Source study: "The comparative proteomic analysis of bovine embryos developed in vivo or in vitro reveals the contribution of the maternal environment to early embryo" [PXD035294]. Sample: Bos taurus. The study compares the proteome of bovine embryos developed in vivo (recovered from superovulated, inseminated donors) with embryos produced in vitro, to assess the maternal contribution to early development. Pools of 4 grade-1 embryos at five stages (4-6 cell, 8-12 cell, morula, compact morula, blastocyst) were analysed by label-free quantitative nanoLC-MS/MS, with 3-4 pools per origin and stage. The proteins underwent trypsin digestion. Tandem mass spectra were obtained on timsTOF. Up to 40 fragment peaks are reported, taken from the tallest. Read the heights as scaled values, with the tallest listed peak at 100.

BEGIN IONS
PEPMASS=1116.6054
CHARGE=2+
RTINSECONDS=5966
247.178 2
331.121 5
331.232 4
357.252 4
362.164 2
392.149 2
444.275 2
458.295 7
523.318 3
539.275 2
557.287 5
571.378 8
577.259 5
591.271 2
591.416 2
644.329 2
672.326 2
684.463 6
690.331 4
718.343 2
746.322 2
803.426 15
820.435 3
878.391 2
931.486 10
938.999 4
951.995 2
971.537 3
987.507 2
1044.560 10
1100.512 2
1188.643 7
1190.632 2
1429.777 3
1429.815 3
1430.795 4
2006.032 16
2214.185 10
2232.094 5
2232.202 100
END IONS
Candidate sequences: {"LLSQDFVQIM[Oxidation]EDIILTLPK": "99%"}
PTMs: oxidation on M10
Monoisotopic mass: 2231.2123 Da
Matched intensity: 71%
Bond coverage: 9 of 18
Protein match: Probable ATP-dependent RNA helicase DDX6 (DDX6, E1BDM8)
Location: 251-269
Observed mass: 2231.196 Da
Order not fixed by the main ion series: S3-D5, F6-V7, M10-I13, L17-K19
Annotated peaks: y3 (357.252), y4 (458.295), y5 (571.378), y6 (684.463), y10 (1188.643), y12 (1429.815), y17 (2006.032), b5 (557.287), b7 (803.426), b8 (931.486), b9 (1044.560), b5-H2O (539.275), precursor (2232.202), int SQD (331.121)